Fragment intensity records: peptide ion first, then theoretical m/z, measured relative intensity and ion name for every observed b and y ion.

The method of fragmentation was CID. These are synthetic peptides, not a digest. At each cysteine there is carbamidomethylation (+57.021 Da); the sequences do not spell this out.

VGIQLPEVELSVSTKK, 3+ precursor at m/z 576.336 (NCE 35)
270.181 = 44 <b_3>, 275.208 = 1 <y_2>, 281.682 = 2 <y_5^2+>, 325.198 = 2 <y_6^2+>, 376.255 = 8 <y_3>, 398.240 = 40 <b_4>, 446.261 = 7 <y_8^2+>, 463.287 = 17 <y_4>
495.795 = 10 <y_9^2+>, 511.324 = 52 <b_5>, 560.316 = 9 <y_10^2+>, 562.356 = 17 <y_5>, 608.843 = 450 <y_11^2+>, 649.388 = 25 <y_6>, 665.385 = 575 <y_12^2+>, 729.414 = 1000 <y_13^2+>
737.419 = 14 <b_7>, 762.472 = 18 <y_7>, 785.956 = 253 <y_14^2+>, 790.948 = 2 <b_15^2+>, 814.467 = 814 <y_15^2+>, 836.488 = 8 <b_8>, 891.515 = 11 <y_8>, 965.530 = 12 <b_9>
990.583 = 6 <y_9>, 1078.614 = 2 <b_10>, 1119.626 = 1 <y_10>, 1165.646 = 2 <b_11>, 1216.678 = 21 <y_11>, 1264.715 = 1 <b_12>, 1329.762 = 1 <y_12>, 1452.794 = 1 <b_14>

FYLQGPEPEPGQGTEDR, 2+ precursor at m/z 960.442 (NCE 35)
290.146 = 11 <y_2>, 311.139 = 71 <b_2>, 419.188 = 14 <y_3>, 424.223 = 49 <b_3>, 430.199 = 11 <y_8^2+>, 494.720 = 2 <y_9^2+>, 520.236 = 20 <y_4>, 543.247 = 53 <y_10^2+>
552.282 = 80 <b_4>, 577.258 = 116 <y_5>, 607.768 = 4 <y_11^2+>, 609.303 = 61 <b_5>, 656.294 = 27 <y_12^2+>, 684.805 = 97 <y_13^2+>, 705.316 = 67 <y_6>, 706.356 = 19 <b_6>
748.834 = 253 <y_14^2+>, 762.338 = 24 <y_7>, 805.376 = 380 <y_15^2+>, 835.398 = 200 <b_7>, 859.390 = 1000 <y_8>, 886.908 = 63 <y_16^2+>, 932.451 = 78 <b_8>, 988.433 = 24 <y_9>
1061.494 = 437 <b_9>, 1085.486 = 715 <y_10>, 1158.547 = 8 <b_10>, 1214.528 = 21 <y_11>, 1215.568 = 26 <b_11>, 1311.581 = 372 <y_12>, 1343.627 = 76 <b_12>, 1368.603 = 633 <y_13>
1400.648 = 14 <b_13>, 1496.661 = 27 <y_14>, 1501.696 = 13 <b_14>, 1609.745 = 13 <y_15>, 1630.738 = 17 <b_15>, 1745.765 = 25 <b_16>

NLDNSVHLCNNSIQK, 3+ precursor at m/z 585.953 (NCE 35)
228.134 = 40 <b_2>, 238.147 = 1 <y_4^2+>, 275.171 = 1 <y_2>, 295.169 = 1 <y_5^2+>, 343.161 = 5 <b_3>, 352.190 = 1 <y_6^2+>, 388.255 = 2 <y_3>, 390.685 = 1 <b_7^2+>
432.206 = 2 <y_7^2+>, 447.227 = 1 <b_8^2+>, 457.204 = 4 <b_4>, 475.287 = 2 <y_4>, 488.748 = 8 <y_8^2+>, 527.243 = 5 <b_9^2+>, 544.236 = 3 <b_5>, 557.277 = 18 <y_9^2+>
589.330 = 1 <y_5>, 606.811 = 25 <y_10^2+>, 641.286 = 1 <b_11^2+>, 643.305 = 2 <b_6>, 650.327 = 23 <y_11^2+>, 684.802 = 1 <b_12^2+>, 703.373 = 5 <y_6>, 707.349 = 99 <y_12^2+>
741.344 = 2 <b_13^2+>, 764.862 = 1000 <y_13^2+>, 780.363 = 1 <b_7>, 805.373 = 4 <b_14^2+>, 821.404 = 22 <y_14^2+>, 863.404 = 5 <y_7>, 893.448 = 1 <b_8>, 976.488 = 3 <y_8>
1053.478 = 1 <b_9>, 1113.547 = 2 <y_9>, 1212.615 = 1 <y_10>, 1368.596 = 1 <b_12>

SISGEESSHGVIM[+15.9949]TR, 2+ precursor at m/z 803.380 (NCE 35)
276.167 = 71 <y_2>, 288.155 = 16 <b_3>, 345.177 = 6 <b_4>, 415.221 = 23 <y_7^2+>, 423.202 = 135 <y_3>, 474.219 = 31 <b_5>, 486.207 = 54 <b_10^2+>, 502.253 = 21 <y_9^2+>
536.286 = 373 <y_4>, 566.774 = 109 <y_10^2+>, 592.283 = 5 <b_12^2+>, 603.262 = 61 <b_6>, 631.296 = 62 <y_11^2+>, 635.354 = 102 <y_5>, 659.806 = 237 <y_12^2+>, 690.294 = 64 <b_7>
692.376 = 569 <y_6>, 703.322 = 1000 <y_13^2+>, 716.325 = 12 <b_14^2+>, 759.865 = 38 <y_14^2+>, 777.326 = 75 <b_8>, 829.435 = 281 <y_7>, 914.385 = 225 <b_9>, 916.467 = 226 <y_8>
971.406 = 67 <b_10>, 1003.499 = 318 <y_9>, 1070.475 = 395 <b_11>, 1132.542 = 274 <y_10>, 1183.559 = 234 <b_12>, 1261.584 = 19 <y_11>, 1318.606 = 43 <y_12>, 1330.594 = 74 <b_13>
1405.638 = 64 <y_13>, 1431.642 = 73 <b_14>

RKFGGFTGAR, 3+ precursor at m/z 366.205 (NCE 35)
123.582 = 1 <y_2^2+>, 143.105 = 5 <b_2^2+>, 152.092 = 3 <y_3^2+>, 175.119 = 111 <y_1>, 202.616 = 139 <y_4^2+>, 216.640 = 47 <b_3^2+>, 245.150 = 30 <b_4^2+>, 246.156 = 66 <y_2>
276.150 = 81 <y_5^2+>, 285.203 = 83 <b_2>, 303.178 = 622 <y_3>, 304.661 = 118 <y_6^2+>, 333.172 = 1000 <y_7^2+>, 347.195 = 126 <b_6^2+>, 397.719 = 51 <b_7^2+>, 404.225 = 728 <y_4>
406.706 = 25 <y_8^2+>, 426.230 = 26 <b_8^2+>, 432.272 = 61 <b_3>, 461.748 = 62 <b_9^2+>, 470.754 = 40 <y_9^2+>, 489.293 = 101 <b_4>, 546.315 = 120 <b_5>, 551.294 = 74 <y_5>
608.315 = 40 <y_6>, 665.337 = 48 <y_7>, 693.383 = 73 <b_6>, 794.431 = 14 <b_7>, 812.405 = 16 <y_8>, 851.452 = 1 <b_8>, 922.489 = 1 <b_9>

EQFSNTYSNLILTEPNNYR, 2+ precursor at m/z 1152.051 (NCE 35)
338.182 = 7 <y_2>, 405.177 = 3 <b_3>, 452.225 = 11 <y_3>, 492.209 = 2 <b_4>, 560.293 = 3 <y_9^2+>, 566.268 = 7 <y_4>, 606.252 = 3 <b_5>, 663.321 = 858 <y_5>
707.299 = 12 <b_6>, 717.373 = 1 <y_12^2+>, 792.363 = 509 <y_6>, 798.904 = 1 <y_13^2+>, 849.428 = 6 <y_14^2+>, 870.363 = 24 <b_7>, 893.411 = 588 <y_7>, 906.450 = 4 <y_15^2+>
957.395 = 5 <b_8>, 1006.495 = 1000 <y_8>, 1023.500 = 47 <y_17^2+>, 1071.438 = 22 <b_9>, 1087.529 = 15 <y_18^2+>, 1119.579 = 285 <y_9>, 1184.522 = 60 <b_10>, 1232.663 = 57 <y_10>
1297.606 = 207 <b_11>, 1346.706 = 65 <y_11>, 1410.690 = 126 <b_12>, 1433.738 = 146 <y_12>, 1511.738 = 119 <b_13>, 1596.802 = 62 <y_13>, 1640.780 = 137 <b_14>, 1697.849 = 26 <y_14>
1737.833 = 2 <b_15>, 1811.892 = 9 <y_15>, 1851.876 = 8 <b_16>, 1898.924 = 14 <y_16>, 1965.919 = 5 <b_17>

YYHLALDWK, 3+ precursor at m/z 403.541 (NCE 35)
147.113 = 31 <y_1>, 224.613 = 5 <y_3^2+>, 232.600 = 6 <b_3^2+>, 281.155 = 81 <y_4^2+>, 289.142 = 21 <b_4^2+>, 324.661 = 316 <b_5^2+>, 327.134 = 17 <b_2>, 333.192 = 800 <y_2>
373.216 = 47 <y_6^2+>, 381.203 = 52 <b_6^2+>, 438.716 = 1000 <b_7^2+>, 441.745 = 134 <y_7^2+>, 448.219 = 171 <y_3>, 464.193 = 86 <b_3>, 523.277 = 719 <y_8^2+>, 531.756 = 18 <b_8^2+>
561.303 = 265 <y_4>, 577.277 = 29 <b_4>, 632.340 = 82 <y_5>, 648.314 = 102 <b_5>, 745.424 = 32 <y_6>, 761.398 = 24 <b_6>, 876.425 = 9 <b_7>, 882.483 = 1 <y_7>